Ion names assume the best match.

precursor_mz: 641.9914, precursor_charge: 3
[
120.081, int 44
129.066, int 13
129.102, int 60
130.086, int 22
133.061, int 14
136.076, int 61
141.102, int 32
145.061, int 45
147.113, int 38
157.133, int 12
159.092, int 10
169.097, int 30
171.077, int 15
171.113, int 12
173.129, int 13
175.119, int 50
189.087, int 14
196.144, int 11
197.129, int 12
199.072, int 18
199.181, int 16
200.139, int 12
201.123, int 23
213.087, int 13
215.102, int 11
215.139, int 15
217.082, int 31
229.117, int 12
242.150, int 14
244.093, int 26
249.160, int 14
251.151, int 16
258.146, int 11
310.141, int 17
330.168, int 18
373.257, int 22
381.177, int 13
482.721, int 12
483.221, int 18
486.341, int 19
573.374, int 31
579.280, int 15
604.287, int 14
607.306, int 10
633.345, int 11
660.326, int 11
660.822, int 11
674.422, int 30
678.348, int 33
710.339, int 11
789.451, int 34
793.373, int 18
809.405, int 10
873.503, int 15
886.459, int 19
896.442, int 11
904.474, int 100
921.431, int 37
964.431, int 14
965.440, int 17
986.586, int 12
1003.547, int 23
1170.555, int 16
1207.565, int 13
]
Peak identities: 904.47 y8; 175.12 y1; 921.43 b9; 789.45 y7; 678.35 b7; 141.10 a2; 573.37 y5; 169.10 b2; 674.42 y6; 1003.55 y9; 373.26 y3; 886.46 y8-H2O; 486.34 y4; 793.37 b8; 310.14 PPD internal; 579.28 b6; 381.18 b4; 607.31 PPDPTV internal
Proposed peptide: APPDPTVDQVDDTSIVVR
Conf.: 99%
Other candidates: none in contention
Modifications: none
Formula: C82H134N22O31
Precursor error: -3.2 ppm
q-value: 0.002
Termini: one end was not made by the enzyme
Order taken from the database: A1-P2, P3-D4, P5-T6

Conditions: Recorded for this sample: strain: H9c2. Digestion of the proteins employed trypsin. Note that fragmentation was by HCD.